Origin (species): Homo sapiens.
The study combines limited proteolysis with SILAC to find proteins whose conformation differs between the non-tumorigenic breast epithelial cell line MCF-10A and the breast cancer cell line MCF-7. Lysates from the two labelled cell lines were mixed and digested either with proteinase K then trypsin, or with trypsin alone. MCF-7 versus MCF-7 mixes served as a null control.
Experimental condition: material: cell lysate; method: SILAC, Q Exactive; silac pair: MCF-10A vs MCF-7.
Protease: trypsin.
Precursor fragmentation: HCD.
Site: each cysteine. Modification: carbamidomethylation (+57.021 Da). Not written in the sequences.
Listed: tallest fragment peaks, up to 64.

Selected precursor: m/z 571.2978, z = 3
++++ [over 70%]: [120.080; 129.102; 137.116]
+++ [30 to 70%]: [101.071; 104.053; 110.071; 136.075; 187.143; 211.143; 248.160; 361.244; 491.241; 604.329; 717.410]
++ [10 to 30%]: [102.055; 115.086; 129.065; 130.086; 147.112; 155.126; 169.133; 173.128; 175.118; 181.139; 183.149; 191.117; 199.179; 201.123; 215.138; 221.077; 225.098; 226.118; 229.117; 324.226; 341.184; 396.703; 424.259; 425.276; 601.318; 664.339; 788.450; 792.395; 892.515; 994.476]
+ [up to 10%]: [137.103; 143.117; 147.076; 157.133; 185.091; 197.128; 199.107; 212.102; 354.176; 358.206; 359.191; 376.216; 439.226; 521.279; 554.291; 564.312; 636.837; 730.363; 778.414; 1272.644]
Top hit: TLSHPQQMALLDQTK with an M+1 precursor
Probability correct: 90%
Modified residues: none; Molecular formula: C73H123N21O24S; Theoretical neutral mass: 1709.8771 Da; Intensity explained: 47%; Species: Homo sapiens; Observed mass: 1710.872 Da (M+1 peak); Order taken from the database: T1-L2, S3-H4, P5-Q6
Fragment matches: 101.07 = Q immonium | 104.05 = M immonium | 110.07 = H immonium | 129.10 = y_1-18 | 130.09 = y_1-17 | 147.11 = y_1 | 187.14 = a_2 | 197.13 = b_2-18 | 215.14 = b_2 | 248.16 = y_2 | 354.18 = int. PQQ | 358.21 = y_3-18 | 359.19 = y_3-17 | 376.22 = y_3 | 396.70 = b_7^2 | 439.23 = b_4 | 491.24 = y_4 | 554.29 = b_10^2 | 604.33 = y_5 | 636.84 = y_11^2 | 664.34 = b_6 | 717.41 = y_6 | 788.45 = y_7 | 792.40 = b_7 | 994.48 = b_9 | 1272.64 = y_11